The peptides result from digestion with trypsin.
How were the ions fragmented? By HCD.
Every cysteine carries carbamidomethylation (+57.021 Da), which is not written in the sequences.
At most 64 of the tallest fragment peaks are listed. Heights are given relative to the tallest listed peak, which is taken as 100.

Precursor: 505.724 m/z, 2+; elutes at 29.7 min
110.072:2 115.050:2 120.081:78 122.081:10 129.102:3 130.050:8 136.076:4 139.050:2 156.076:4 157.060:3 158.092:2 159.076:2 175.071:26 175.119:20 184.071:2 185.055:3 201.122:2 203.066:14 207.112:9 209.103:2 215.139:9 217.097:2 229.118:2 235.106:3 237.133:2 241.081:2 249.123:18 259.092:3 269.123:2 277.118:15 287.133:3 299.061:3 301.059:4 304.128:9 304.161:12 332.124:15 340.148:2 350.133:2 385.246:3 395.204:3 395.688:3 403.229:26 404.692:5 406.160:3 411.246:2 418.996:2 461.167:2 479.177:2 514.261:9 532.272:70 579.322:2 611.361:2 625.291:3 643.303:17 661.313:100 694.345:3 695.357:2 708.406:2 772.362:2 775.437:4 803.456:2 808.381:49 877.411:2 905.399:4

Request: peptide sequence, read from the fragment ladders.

A precursor at m/z 505.724 with charge 2+ means a neutral mass of 1009.433 Da.

Take water plus a proton (19.018) as the start and read the y series from the C-terminus:
y1 175.119: +156.101 = R
y2 304.161: +129.042 = possibly E
y3 403.229: +99.068 = V
y4 532.272: +129.043 = E
y5 661.313: +129.041 = E
y6 808.381: +147.068 = F
Last y ion to MH+: 202.06 = possibly A + M, or D + S (order not shown)

Reading from the N-terminal end, the b series starts at a proton (1.007):
b2 203.066: +202.059 = possibly A + M, or D + S (order not shown)
b3 350.133: +147.067 = F
b4 479.177: +129.044 = E

That gives [202.059]FEEV[129.042]R; these steps do not settle the rest.

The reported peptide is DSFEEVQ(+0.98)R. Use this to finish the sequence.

DS weighs 202.059, for the gap of 202.059.
Q(+0.98) weighs 129.043, for the gap of 129.042.
Its calculated mass is 1009.435 Da, and the precursor gives 1009.433.

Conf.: near certain
Annotation: y5 (661.313); imm. F (120.081); y4 (532.272); y6 (808.381); a2 (175.071); y3 (403.229); y1 (175.119); internal FE-CO (249.123); y5-H2O (643.303); b3-H2O (332.124); internal FE (277.118); b2 (203.066); y2 (304.161); internal SF-CO (207.112); y4-H2O (514.261); y6^2 (404.692); y2-NH3 (287.133); y6-H2O^2 (395.688); b2-H2O (185.055); internal SF (235.106); internal EE (259.092); internal FEE (406.160); b3 (350.133); y1-NH3 (158.092); b4 (479.177); internal EV (229.118); internal EV-CO (201.122); y7-H2O (877.411); internal SF-H2O (217.097); b4-H2O (461.167); internal EE-H2O (241.081)